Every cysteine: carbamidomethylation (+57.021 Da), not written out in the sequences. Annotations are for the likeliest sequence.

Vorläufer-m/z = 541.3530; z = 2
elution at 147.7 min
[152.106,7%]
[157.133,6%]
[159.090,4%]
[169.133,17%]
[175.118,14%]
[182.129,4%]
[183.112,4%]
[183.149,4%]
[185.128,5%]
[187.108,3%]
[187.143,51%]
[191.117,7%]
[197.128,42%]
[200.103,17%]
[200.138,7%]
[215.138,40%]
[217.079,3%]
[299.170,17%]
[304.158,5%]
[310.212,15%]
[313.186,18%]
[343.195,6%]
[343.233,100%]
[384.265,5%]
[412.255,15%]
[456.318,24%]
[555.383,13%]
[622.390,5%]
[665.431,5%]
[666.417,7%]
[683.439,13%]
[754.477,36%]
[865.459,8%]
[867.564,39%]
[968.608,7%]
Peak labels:
| m/z | ion |
|---|---|
| 343.233 | y3 |
| 456.318 | y4 |
| 555.383 | y5 |
| 683.439 | y6 |
| 754.477 | y7 |
| 867.564 | y8 |
| 968.608 | y9 |
| 215.138 | b2 |
| 666.417 | y6-NH3 |
| 197.128 | b2-H2O |
| 310.212 | b3-H2O |
| 187.143 | a2 |
| 157.133 | internal LA-CO |
| 185.128 | internal LA |
| 200.103 | internal AQ |
| 299.170 | internal AQV |
| 313.186 | internal LAQ |
| 412.255 | internal LAQV |
Top hit: LTLAQVLPVK
Probability correct: 0.99
Precursor error: +0.7 ppm
Cleavages seen: 7 of 9
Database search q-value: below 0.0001
Source protein: Probable zinc protease (PA0372, Q9I6C2)
Residues: 447-456
Protein's organism: Pseudomonas aeruginosa

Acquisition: Organism: Pseudomonas aeruginosa PAO1. Protease for the digest: trypsin. These spectra were measured on Q Exactive.